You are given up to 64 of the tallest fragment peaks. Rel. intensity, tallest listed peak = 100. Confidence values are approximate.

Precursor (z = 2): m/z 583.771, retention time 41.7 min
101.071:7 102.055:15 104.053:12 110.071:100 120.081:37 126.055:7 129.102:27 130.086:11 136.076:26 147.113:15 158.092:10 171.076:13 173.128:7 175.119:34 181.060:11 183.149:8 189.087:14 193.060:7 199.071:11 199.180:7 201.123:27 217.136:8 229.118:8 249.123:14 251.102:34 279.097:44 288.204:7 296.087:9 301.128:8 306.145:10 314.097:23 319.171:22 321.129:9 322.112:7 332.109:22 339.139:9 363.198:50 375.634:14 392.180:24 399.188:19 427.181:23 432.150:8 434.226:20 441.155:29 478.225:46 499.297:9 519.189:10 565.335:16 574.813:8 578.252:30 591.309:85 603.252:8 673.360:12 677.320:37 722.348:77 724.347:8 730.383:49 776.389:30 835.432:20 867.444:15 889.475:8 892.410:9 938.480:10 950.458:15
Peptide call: ESDLMLDSTR
Assignment confidence: very high
Formula: C46H79N13O20S; Calculated mass: 1165.5285 Da; Intensity explained: 34%; Bonds covered: 7 of 9; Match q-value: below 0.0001; Neutral mass: 1165.527 Da
What each peak is: y5 at 591.309; y6 at 722.348; y3 at 363.198; y4 at 478.225; y1 at 175.119; b3-H2O at 314.097; b4-H2O at 427.181; b3 at 332.109; y7 at 835.432; a1 at 102.055; y8 at 950.458; a2 at 189.087; Imm-M at 104.053; b2-H2O at 199.071; y1-NH3 at 158.092

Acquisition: The sample under study is from Drosophila melanogaster. The digesting enzyme was trypsin. Fragmentation: HCD; instrument: Q Exactive.